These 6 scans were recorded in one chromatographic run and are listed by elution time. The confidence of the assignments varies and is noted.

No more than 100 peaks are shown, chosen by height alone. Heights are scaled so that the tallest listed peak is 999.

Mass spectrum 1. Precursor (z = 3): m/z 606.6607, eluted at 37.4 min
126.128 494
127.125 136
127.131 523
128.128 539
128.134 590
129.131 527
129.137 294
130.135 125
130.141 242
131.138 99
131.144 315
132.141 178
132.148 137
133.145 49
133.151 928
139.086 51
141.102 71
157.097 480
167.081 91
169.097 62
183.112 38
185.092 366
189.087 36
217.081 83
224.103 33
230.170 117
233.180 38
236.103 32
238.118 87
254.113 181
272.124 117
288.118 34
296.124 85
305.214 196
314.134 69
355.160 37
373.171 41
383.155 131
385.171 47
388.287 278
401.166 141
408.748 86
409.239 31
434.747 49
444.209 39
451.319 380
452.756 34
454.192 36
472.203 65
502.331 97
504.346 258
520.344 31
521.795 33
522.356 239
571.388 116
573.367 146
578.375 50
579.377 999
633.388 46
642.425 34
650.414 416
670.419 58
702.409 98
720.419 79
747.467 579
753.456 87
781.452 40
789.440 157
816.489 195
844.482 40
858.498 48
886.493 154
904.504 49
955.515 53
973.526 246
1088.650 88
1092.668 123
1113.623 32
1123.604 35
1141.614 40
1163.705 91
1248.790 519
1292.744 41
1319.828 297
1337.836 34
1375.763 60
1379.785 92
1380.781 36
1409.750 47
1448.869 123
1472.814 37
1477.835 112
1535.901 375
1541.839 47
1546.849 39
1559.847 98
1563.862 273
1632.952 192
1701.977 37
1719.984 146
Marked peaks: no assignments
Candidate sequences: unknown
Precursor neutral mass: 1816.960 Da

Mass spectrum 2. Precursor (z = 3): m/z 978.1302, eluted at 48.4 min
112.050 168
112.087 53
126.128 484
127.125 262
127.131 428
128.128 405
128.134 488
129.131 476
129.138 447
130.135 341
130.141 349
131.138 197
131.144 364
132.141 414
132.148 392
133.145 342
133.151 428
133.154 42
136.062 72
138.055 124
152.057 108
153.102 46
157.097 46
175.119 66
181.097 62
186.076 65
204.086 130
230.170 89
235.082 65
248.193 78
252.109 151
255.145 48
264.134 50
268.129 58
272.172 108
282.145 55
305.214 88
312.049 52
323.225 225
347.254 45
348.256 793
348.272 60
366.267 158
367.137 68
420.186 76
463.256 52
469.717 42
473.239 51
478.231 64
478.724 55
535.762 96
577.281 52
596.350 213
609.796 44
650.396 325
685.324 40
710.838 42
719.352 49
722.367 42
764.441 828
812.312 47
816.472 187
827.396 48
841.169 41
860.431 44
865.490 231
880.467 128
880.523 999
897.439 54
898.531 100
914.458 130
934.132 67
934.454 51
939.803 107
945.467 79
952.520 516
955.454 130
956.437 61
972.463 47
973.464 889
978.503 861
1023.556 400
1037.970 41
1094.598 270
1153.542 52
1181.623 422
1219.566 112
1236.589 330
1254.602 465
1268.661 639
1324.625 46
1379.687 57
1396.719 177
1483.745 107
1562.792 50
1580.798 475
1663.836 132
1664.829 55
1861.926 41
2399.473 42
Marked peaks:
b6: 973.464
y7: 764.441
y13: 1268.661
y9: 952.520
tag reporter: 128.134
tag reporter: 126.128
tag reporter: 129.131
y16: 1580.798
b9-H3PO4: 1254.602
tag reporter: 129.138
tag reporter: 127.131
tag reporter: 133.151
y12: 1181.623
tag reporter: 132.141
tag reporter: 128.128
y10: 1023.556
tag reporter: 132.148
tag reporter: 131.144
tag reporter: 130.141
tag reporter: 133.145
tag reporter: 130.135
y11: 1094.598
tag reporter: 127.125
y8: 865.490
y5: 596.350
tag reporter: 131.138
y14: 1396.719
y17-H2O: 1663.836
b6-H2O: 955.454
y2: 272.172
y15: 1483.745
b7²⁺: 535.762
whole tag: 305.214
parent-H3PO4³⁺: 945.467
y1: 175.119
b6-H2O²⁺: 478.231
b6-NH3: 956.437
y14-NH3: 1379.687
y17-H2O+i: 1664.829
b6-NH3²⁺: 478.724
immonium R-NH3: 112.087
b8-H3PO4²⁺: 577.281
y16-H2O: 1562.792
b5-H2O: 827.396
y2-NH3: 255.145
tag reporter: 133.154
y19-H3PO4: 1861.926
Candidate sequences: {"[+304.2071]-NHDSSQPT[+79.9663]TPSQSSAASTPAPNLPR": "uncertain", "[+304.2071]-NHDSSQPTT[+79.9663]PSQSSAASTPAPNLPR": "uncertain"}
These differ only in where the modification sits.
Protein match: Multivesicular body subunit 12B (Mvb12b, A0ABK0L6V2)
Precursor neutral mass: 2931.369 Da

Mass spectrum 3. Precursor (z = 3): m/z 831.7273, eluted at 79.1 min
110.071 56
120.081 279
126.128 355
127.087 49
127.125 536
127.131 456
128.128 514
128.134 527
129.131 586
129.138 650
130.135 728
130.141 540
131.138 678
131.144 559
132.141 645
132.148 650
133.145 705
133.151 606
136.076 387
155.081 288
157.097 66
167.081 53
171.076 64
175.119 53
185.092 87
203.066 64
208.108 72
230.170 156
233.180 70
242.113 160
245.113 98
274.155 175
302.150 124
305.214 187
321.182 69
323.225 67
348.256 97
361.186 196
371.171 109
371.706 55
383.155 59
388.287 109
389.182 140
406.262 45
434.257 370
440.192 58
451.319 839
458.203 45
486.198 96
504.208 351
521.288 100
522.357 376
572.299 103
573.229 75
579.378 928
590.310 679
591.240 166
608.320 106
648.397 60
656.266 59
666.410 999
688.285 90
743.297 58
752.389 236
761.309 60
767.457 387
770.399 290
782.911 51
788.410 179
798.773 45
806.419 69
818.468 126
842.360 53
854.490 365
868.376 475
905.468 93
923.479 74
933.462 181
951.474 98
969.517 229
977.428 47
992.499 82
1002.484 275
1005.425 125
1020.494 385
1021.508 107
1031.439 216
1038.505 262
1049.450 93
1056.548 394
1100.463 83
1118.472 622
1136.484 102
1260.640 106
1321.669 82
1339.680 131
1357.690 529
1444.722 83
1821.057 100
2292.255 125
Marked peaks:
y4: 666.410
y3: 579.378
y1: 451.319
tag reporter: 130.135
tag reporter: 133.145
b3-H3PO4: 590.310
tag reporter: 131.138
tag reporter: 129.138
tag reporter: 132.148
tag reporter: 132.141
b7-H2O: 1118.472
tag reporter: 133.151
tag reporter: 129.131
tag reporter: 131.144
tag reporter: 130.141
tag reporter: 127.125
y11: 1357.690
tag reporter: 128.134
tag reporter: 128.128
b5-H2O: 868.376
tag reporter: 127.131
y8: 1056.548
y5: 767.457
immonium Y: 136.076
y2: 522.357
b1: 434.257
y6: 854.490
tag reporter: 126.128
internal PGFSD: 504.208
internal PG: 155.081
immonium F: 120.081
b7-H3PO4: 1038.505
y7: 969.517
b6-H2O: 1031.439
whole tag: 305.214
b5-H3PO4: 788.410
internal PGFSDS: 591.240
internal SPG: 242.113
internal SPGF: 389.182
y11-H2O: 1339.680
internal PGF: 302.150
y10: 1260.640
b7: 1136.484
b2: 521.288
b6-H3PO4: 951.474
b6: 1049.450
b3: 688.285
internal SP: 185.092
y12: 1444.722
internal SP-CO: 157.097
internal SD: 203.066
y4-H2O: 648.397
internal SP-H2O: 167.081
internal PG-CO: 127.087
a1: 406.262
Candidate sequences: {"[+304.2071]-ESS[+79.9663]PTYSPGFSDSTSGAK[+304.2071]": "secure"}
Modifications: a TMTpro tag on the N-terminus, phosphorylation on S3 and a TMTpro tag on K18
Elemental formula: C92[13C]14H164N21[15N]4O41P
Backbone bonds with an ion: 14 of 17
Protein match: Microtubule-associated protein 1B (Map1b, P15205)
Precursor neutral mass: 2492.160 Da

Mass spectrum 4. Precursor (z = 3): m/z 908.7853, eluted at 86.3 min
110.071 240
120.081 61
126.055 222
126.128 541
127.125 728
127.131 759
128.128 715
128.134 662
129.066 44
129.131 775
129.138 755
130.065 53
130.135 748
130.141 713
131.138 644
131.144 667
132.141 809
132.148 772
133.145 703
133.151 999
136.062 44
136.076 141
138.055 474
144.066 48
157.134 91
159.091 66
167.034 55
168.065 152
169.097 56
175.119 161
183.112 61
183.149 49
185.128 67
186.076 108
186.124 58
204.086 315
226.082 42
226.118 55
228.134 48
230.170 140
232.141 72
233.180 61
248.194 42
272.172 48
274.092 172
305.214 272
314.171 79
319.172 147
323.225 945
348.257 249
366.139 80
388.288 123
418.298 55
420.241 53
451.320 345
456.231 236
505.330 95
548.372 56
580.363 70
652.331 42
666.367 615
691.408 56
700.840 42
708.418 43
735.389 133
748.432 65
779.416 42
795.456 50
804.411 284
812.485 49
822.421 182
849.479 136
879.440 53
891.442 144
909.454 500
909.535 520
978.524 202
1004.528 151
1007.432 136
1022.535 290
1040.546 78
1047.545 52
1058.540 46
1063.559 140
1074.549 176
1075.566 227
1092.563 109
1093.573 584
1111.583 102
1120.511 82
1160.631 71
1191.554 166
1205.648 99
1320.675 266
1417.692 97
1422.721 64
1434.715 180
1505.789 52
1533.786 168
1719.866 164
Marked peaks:
tag reporter: 133.151
tag reporter: 132.141
tag reporter: 129.131
tag reporter: 132.148
tag reporter: 127.131
tag reporter: 129.138
tag reporter: 130.135
tag reporter: 127.125
tag reporter: 128.128
tag reporter: 130.141
tag reporter: 133.145
tag reporter: 131.144
tag reporter: 128.134
tag reporter: 131.138
y6: 666.367
y11-H3PO4: 1093.573
tag reporter: 126.128
y10-H3PO4: 1022.535
whole tag: 305.214
b9: 1320.675
immonium H: 110.071
y4: 456.231
b6: 978.524
y8-H3PO4: 822.421
b10: 1434.715
b7-H2O: 1074.549
b11: 1533.786
y11: 1191.554
y1: 175.119
y3: 319.172
y9: 1007.432
b5: 849.479
y7-H3PO4: 735.389
b7: 1092.563
b8: 1205.648
b10-NH3: 1417.692
b2: 505.330
internal AL-CO: 157.134
y10: 1120.511
y2: 232.141
internal AL: 185.128
immonium W: 159.091
b4: 748.432
b3: 691.408
b1: 418.298
a11: 1505.789
internal NL: 228.134
Candidate sequences: {"[+304.2071]-LSWGTENLDNVALSSS[+79.9663]PIHSGR": "secure"}
Modifications: a TMTpro tag on the N-terminus and phosphorylation on S16
Elemental formula: C108[13C]7H184N31[15N]2O41P
Backbone bonds with an ion: 18 of 21
Protein match: Ankyrin 2 (Ank2, F1M9N9)
Precursor neutral mass: 2723.334 Da

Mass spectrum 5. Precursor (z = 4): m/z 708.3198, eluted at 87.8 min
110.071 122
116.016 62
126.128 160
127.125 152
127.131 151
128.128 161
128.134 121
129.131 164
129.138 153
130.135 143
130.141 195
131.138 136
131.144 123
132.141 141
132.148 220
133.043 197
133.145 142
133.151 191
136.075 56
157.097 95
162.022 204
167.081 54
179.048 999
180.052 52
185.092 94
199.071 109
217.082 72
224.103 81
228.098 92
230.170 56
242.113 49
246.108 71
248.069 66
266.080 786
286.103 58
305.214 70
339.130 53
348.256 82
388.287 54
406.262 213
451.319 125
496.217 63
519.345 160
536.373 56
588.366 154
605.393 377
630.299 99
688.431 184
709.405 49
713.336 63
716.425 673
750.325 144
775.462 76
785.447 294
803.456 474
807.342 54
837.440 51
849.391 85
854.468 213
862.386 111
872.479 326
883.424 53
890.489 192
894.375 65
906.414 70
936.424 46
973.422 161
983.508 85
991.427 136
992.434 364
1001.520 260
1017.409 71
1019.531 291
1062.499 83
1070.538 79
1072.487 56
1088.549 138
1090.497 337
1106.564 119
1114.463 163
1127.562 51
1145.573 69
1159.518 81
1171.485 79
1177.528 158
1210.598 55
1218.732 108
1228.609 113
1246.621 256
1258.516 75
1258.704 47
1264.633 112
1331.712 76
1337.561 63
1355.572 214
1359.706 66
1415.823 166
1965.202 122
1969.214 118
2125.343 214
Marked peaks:
y1: 179.048
y2: 266.080
b4-H3PO4: 716.425
b5-H3PO4: 803.456
b7-H3PO4: 1019.531
tag reporter: 132.148
y13: 1355.572
b1: 406.262
immonium C(cam): 133.043
tag reporter: 130.141
b6-H3PO4: 890.489
tag reporter: 133.151
tag reporter: 129.131
y10: 1114.463
tag reporter: 128.128
b2: 519.345
tag reporter: 126.128
b3-H3PO4: 588.366
tag reporter: 129.138
tag reporter: 127.125
tag reporter: 127.131
tag reporter: 130.135
tag reporter: 133.145
tag reporter: 132.141
tag reporter: 131.138
tag reporter: 131.144
immonium H: 110.071
tag reporter: 128.134
b8-H3PO4: 1106.564
b10-H3PO4: 1264.633
internal SGT-H2O: 228.098
internal PSG-H2O: 224.103
y11: 1171.485
y12: 1258.516
internal SGT: 246.108
y9: 1017.409
whole tag: 305.214
y2-H2O: 248.069
y13-H2O: 1337.561
b5-H2O: 883.424
y1+i: 180.052
internal PSG: 242.113
Candidate sequences: {"[+304.2071]-TLS[+79.9663]QSSESGTLPSGPPGHTMEVSC[+57.0215]": "probable"}
Modifications: a TMTpro tag on the N-terminus, phosphorylation on S3 and carbamidomethylation on C24
Elemental formula: C107[13C]7H186N29[15N]2O46PS2
Backbone bonds with an ion: 9 of 23
Protein match: Protein NDRG2 (Ndrg2, Q8VBU2)
Precursor neutral mass: 2829.250 Da

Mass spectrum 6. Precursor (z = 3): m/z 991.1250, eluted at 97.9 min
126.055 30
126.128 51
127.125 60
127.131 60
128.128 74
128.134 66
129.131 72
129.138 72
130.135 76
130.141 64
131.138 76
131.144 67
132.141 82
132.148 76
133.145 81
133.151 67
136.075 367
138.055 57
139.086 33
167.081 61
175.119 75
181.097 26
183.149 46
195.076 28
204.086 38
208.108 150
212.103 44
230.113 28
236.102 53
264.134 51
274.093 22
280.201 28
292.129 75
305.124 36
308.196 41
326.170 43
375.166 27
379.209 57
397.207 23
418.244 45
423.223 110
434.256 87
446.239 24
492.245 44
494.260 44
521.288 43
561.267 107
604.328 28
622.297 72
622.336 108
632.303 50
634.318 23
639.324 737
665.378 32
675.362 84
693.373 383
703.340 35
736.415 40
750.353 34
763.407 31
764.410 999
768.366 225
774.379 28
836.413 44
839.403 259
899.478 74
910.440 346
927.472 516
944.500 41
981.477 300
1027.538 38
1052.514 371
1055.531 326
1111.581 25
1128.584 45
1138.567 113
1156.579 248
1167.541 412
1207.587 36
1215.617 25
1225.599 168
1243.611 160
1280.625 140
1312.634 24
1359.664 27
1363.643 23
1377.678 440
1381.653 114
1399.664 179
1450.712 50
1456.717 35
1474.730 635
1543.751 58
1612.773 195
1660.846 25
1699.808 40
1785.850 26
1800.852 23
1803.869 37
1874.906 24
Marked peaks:
b5: 764.410
y5: 639.324
y14: 1474.730
b6: 927.472
y13: 1377.678
y11: 1167.541
b4: 693.373
y10: 1052.514
immonium Y: 136.075
y8: 910.440
b7: 1055.531
y9: 981.477
y7: 839.403
b8: 1156.579
y6: 768.366
b11-H3PO4: 1399.664
b9-H2O: 1225.599
b9: 1243.611
y12: 1280.625
b8-H2O: 1138.567
internal PPID: 423.223
b3: 622.336
b1: 434.256
b4-H2O: 675.362
tag reporter: 132.141
tag reporter: 133.145
tag reporter: 132.148
tag reporter: 130.135
tag reporter: 131.138
y1: 175.119
internal YQ: 292.129
a6: 899.478
tag reporter: 128.128
tag reporter: 129.131
y5-NH3: 622.297
tag reporter: 129.138
tag reporter: 133.151
tag reporter: 131.144
tag reporter: 128.134
tag reporter: 130.141
tag reporter: 127.125
tag reporter: 127.131
y15-H3PO4: 1543.751
y3: 379.209
tag reporter: 126.128
internal YQ-CO: 264.134
y12-NH3²⁺: 632.303
a8: 1128.584
internal QT-H2O: 212.103
internal PPIDA: 494.260
b2: 521.288
internal PID: 326.170
internal PPI: 308.196
a5: 736.415
a7: 1027.538
y14-H2O: 1456.717
y6-H2O: 750.353
a4: 665.378
b3-H2O: 604.328
internal QT: 230.113
y13-H2O: 1359.664
a9: 1215.617
b10-H2O: 1312.634
internal PIDA: 397.207
Candidate sequences: {"[+304.2071]-ESTAAYQTSSS[+79.9663]PPIDAAAAEPYGFR": "probable"}
Modifications: a TMTpro tag on the N-terminus and phosphorylation on S11
Elemental formula: C121[13C]7H193N30[15N]2O47P
Backbone bonds with an ion: 21 of 24
Protein match: Microtubule-associated protein 1B (Map1b, P15205)
Precursor neutral mass: 2970.353 Da

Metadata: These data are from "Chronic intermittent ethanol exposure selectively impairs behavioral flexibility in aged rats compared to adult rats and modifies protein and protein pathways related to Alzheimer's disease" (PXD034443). organism=Rattus norvegicus. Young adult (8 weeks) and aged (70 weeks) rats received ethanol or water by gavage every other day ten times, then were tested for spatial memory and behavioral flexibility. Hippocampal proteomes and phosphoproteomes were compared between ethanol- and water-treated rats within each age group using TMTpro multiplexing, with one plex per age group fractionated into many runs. Recorded for this sample: material: hippocampus; time: aged (70 weeks old at start); extract: phosphopeptide enrichment; tmt mix: ethanol gavage and water gavage rats; fraction: 5. Proteolysis: trypsin. The peptides were measured on Q Exactive HF.